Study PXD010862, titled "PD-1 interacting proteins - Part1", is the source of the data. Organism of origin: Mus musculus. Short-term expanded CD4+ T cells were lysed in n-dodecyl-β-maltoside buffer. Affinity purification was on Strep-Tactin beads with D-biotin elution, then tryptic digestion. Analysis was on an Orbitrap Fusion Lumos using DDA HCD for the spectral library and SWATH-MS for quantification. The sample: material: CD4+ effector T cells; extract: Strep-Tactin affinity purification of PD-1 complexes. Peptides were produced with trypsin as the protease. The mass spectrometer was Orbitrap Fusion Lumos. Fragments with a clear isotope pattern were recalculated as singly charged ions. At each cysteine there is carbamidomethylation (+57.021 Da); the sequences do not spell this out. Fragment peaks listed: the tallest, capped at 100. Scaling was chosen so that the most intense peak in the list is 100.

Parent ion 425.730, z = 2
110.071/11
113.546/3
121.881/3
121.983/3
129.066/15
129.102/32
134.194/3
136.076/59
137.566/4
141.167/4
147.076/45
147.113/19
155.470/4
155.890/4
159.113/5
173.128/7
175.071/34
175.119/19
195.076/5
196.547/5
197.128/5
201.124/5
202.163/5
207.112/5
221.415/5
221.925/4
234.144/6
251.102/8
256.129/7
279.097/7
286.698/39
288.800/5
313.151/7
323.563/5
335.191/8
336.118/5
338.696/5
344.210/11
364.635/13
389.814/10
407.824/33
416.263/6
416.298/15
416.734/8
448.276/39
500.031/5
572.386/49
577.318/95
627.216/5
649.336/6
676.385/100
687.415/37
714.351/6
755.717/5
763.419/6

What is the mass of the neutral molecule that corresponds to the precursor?
Evaluating 2 × (m/z − 1.00728) gives 849.445 Da.

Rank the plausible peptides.
SSVELTSK
ID confidence: 99%

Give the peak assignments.
y6 (676.385); y5 (577.318); a2 (147.076); y4 (448.276); b2 (175.071); y1-H2O (129.102); y1 (147.113); y3 (335.191); b3-H2O (256.129); y7 (763.419); y2 (234.144); y6++ (338.696)

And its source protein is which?
Rho GTPase-activating protein 11A (Arhgap11a, Q80Y19), residues 883 to 890.

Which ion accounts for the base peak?
The annotation at m/z 676.385 is y6, which stands for the last 6 residues (VELTSK), charge 1+.

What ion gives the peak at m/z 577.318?
Ion: y5. m/z: 577.318. Corresponds to the last 5 residues (ELTSK), charge 1+.